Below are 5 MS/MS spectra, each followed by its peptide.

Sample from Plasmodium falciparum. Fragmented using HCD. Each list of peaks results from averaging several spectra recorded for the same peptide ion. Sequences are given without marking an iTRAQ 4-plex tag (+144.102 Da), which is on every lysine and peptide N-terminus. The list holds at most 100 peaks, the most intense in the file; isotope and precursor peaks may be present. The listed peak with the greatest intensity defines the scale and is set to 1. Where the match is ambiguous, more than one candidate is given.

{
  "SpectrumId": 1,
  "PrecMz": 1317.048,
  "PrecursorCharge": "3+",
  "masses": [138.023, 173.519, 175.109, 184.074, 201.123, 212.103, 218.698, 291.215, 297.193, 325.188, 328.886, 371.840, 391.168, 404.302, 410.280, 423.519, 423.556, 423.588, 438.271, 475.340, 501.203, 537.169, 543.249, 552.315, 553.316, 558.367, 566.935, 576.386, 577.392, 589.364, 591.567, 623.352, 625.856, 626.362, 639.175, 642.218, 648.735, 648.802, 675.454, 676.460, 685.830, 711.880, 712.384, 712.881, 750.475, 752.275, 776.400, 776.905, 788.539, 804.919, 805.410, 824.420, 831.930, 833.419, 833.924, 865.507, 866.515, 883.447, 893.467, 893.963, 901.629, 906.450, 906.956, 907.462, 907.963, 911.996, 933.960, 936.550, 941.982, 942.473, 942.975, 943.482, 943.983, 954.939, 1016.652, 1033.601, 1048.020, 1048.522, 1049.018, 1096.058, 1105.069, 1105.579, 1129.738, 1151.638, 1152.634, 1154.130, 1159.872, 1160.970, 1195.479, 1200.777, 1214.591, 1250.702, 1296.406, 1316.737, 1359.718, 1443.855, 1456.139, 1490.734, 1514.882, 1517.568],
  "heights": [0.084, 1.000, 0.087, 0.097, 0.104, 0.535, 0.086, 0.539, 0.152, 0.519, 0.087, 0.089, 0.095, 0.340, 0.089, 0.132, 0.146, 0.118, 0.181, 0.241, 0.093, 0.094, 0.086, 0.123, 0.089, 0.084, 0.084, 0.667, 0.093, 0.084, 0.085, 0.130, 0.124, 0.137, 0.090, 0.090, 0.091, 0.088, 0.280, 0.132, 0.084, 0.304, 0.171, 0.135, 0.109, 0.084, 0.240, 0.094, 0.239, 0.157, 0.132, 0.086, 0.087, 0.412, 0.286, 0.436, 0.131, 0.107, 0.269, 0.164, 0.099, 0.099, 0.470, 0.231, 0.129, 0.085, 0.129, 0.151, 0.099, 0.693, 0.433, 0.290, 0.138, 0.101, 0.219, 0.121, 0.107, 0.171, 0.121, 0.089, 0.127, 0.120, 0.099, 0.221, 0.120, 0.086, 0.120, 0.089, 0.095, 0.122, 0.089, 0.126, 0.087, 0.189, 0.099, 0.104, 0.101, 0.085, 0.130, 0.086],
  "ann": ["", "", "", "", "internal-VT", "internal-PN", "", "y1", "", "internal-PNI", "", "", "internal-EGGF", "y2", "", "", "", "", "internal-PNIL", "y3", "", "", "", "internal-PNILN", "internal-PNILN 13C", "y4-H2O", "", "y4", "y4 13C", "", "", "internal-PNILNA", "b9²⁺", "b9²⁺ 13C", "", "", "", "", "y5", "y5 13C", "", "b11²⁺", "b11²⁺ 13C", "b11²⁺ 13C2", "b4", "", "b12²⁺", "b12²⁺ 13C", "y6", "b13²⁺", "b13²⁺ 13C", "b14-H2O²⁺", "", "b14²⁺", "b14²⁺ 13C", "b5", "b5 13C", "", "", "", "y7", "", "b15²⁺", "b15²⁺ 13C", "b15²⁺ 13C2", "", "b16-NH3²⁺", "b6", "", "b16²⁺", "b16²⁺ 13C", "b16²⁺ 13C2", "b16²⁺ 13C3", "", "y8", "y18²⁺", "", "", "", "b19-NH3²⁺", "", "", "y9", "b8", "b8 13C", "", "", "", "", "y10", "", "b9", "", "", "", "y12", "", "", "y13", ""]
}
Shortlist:
* KYGIDATNVGDEGGFAPNILNANEALDLLVTAIK	almost certain
Source protein: Enolase (ENO, Q8IJN7)
Species: Plasmodium falciparum

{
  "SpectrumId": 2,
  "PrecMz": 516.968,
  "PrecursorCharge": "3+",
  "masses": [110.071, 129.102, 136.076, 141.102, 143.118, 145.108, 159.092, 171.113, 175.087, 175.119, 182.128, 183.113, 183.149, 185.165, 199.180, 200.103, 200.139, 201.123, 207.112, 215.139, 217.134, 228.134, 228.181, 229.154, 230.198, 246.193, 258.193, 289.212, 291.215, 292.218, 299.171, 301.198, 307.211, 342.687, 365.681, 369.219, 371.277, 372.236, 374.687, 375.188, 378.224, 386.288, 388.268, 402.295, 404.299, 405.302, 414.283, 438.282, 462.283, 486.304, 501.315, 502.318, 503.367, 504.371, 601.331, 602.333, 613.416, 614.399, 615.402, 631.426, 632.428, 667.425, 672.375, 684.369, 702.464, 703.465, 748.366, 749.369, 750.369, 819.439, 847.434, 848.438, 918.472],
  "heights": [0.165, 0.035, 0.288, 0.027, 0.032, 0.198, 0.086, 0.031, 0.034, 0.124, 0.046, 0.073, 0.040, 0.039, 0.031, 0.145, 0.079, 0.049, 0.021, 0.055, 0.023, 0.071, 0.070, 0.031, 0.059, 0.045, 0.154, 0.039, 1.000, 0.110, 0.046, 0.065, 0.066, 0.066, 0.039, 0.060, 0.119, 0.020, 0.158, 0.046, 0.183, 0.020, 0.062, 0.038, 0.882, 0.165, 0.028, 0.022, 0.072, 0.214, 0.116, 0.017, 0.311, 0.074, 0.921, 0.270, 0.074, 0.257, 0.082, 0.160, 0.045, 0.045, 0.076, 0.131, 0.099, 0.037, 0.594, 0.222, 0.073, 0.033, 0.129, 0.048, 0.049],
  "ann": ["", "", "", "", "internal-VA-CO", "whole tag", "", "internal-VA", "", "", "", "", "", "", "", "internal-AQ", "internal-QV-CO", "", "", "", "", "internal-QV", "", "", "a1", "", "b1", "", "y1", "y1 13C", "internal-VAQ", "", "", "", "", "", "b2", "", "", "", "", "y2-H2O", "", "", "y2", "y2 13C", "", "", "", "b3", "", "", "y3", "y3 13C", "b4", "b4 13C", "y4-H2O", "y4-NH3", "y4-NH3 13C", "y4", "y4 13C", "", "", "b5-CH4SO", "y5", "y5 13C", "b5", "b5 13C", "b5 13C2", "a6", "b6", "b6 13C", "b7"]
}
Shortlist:
* LIDDM(ox)VAQVLK	almost certain

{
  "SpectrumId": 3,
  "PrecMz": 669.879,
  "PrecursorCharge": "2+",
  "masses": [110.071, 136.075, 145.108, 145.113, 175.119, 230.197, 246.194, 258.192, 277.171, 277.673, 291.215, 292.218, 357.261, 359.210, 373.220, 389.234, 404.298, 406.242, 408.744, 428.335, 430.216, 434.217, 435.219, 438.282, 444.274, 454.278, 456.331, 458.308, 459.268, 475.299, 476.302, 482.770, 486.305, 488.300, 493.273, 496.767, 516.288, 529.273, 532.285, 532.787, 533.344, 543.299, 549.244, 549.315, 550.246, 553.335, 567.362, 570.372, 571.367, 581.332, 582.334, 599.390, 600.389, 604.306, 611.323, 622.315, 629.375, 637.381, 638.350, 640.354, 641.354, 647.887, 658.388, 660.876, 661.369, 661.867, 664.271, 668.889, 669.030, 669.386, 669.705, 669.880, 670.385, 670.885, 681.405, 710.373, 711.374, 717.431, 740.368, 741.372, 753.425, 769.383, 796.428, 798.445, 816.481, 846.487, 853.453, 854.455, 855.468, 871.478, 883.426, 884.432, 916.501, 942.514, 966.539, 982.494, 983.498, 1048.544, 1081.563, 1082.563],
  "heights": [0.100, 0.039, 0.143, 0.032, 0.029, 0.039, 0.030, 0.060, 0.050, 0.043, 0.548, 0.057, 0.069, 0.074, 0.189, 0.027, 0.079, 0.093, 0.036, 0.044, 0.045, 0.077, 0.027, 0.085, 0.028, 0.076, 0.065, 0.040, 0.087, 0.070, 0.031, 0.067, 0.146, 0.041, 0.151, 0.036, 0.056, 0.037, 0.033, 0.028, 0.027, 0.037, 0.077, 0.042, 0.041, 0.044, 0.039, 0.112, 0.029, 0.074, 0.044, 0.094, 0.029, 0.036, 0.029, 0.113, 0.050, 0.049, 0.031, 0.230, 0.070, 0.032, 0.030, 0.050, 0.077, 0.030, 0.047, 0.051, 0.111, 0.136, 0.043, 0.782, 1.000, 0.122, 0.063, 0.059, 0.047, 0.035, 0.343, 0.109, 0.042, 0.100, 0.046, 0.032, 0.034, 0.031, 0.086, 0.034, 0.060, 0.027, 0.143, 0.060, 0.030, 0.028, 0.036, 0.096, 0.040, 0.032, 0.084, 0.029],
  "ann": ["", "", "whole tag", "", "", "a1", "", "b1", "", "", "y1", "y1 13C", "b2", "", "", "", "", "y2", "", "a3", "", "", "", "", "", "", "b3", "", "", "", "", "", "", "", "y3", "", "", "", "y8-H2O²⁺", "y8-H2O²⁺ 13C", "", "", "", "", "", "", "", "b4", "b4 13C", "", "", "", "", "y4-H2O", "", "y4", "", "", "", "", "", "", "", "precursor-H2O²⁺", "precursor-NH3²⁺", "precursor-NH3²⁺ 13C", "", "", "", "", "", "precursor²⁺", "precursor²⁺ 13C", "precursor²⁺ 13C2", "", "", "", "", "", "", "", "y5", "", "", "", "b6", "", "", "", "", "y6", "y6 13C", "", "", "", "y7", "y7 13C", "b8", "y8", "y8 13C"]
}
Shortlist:
* LVVNFESDK	almost certain

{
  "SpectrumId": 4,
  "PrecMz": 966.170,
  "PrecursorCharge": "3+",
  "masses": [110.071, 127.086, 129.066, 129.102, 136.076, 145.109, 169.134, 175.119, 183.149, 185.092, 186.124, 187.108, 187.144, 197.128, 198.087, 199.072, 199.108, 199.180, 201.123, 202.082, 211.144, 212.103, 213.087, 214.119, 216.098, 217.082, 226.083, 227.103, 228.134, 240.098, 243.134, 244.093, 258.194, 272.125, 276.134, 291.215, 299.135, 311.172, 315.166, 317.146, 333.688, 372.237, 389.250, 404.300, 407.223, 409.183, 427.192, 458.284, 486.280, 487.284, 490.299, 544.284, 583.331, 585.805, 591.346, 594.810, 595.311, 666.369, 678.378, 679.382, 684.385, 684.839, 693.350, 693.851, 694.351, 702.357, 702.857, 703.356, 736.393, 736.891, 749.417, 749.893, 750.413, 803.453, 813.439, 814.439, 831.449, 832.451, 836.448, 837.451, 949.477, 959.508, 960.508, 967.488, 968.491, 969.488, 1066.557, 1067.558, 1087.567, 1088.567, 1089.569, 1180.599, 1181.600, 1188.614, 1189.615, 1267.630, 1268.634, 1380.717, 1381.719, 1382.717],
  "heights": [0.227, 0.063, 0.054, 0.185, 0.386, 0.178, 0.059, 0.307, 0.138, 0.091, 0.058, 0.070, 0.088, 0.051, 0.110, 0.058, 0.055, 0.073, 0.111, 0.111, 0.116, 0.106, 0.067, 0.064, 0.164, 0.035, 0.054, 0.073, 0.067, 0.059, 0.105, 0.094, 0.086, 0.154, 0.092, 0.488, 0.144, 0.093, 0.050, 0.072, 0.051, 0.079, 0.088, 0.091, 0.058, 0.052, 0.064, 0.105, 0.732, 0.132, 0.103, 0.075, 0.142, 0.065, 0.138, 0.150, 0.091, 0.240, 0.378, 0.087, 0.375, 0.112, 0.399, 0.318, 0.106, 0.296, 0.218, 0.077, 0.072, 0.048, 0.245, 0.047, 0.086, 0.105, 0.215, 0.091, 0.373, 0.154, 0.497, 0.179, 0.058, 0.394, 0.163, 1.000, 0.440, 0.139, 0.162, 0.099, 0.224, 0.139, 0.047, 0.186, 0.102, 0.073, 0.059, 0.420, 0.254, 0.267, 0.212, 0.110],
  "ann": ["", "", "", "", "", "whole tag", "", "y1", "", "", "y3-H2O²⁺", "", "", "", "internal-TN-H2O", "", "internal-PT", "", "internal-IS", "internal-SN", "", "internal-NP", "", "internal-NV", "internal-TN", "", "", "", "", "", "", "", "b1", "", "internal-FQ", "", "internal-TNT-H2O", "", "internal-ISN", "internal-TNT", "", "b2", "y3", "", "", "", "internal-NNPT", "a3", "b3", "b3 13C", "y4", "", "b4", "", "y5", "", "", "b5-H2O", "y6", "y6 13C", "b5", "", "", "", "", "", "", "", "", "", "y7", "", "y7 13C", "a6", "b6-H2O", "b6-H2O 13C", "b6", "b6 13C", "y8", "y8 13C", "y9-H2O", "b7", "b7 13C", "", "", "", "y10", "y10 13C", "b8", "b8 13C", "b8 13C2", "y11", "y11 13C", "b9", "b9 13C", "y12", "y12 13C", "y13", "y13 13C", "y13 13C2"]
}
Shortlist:
* LNNPTFQQTNTIISNVMSASTTTLR	almost certain

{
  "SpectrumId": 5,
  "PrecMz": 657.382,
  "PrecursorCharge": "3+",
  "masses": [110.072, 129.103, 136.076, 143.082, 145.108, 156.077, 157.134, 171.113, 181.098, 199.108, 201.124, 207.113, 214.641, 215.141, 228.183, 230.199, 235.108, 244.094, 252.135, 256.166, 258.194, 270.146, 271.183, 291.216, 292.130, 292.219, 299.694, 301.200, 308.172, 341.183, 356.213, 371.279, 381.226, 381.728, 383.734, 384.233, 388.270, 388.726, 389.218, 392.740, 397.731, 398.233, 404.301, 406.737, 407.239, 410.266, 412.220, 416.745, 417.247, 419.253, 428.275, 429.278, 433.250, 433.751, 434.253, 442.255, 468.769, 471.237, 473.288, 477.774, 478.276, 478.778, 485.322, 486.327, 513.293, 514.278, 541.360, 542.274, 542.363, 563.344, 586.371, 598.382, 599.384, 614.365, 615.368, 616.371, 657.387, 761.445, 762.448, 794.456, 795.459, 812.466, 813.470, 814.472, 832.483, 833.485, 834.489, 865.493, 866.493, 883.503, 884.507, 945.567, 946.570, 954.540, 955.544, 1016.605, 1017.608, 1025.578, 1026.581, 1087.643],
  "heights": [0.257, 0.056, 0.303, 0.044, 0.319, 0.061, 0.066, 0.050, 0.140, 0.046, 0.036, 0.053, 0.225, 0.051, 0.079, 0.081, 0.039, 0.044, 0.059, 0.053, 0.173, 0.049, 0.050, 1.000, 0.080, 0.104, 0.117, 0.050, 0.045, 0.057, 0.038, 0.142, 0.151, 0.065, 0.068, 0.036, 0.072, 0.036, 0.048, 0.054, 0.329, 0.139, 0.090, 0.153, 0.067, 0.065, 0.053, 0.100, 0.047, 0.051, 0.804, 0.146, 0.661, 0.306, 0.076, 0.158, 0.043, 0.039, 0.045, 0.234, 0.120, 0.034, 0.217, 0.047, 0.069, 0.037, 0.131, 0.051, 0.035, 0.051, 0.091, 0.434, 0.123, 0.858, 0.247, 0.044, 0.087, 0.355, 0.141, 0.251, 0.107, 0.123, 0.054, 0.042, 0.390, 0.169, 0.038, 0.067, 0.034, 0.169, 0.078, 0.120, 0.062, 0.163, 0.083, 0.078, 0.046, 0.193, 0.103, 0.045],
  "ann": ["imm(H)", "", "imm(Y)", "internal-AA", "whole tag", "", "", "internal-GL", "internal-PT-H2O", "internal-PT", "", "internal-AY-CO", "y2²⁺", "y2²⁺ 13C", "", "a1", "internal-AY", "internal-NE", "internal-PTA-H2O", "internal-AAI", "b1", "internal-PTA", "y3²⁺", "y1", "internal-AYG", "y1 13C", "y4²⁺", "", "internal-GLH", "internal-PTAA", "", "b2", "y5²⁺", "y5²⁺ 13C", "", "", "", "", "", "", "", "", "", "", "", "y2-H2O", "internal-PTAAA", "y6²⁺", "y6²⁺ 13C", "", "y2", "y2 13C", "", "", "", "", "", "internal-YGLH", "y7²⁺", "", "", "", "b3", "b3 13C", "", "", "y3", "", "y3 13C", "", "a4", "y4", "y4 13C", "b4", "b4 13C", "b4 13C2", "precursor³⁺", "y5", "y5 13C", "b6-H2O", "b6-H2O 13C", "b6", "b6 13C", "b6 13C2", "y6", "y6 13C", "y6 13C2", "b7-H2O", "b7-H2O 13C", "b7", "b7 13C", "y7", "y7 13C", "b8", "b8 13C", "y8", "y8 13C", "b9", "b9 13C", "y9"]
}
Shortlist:
* IINEPTAAAIAYGLHK	almost certain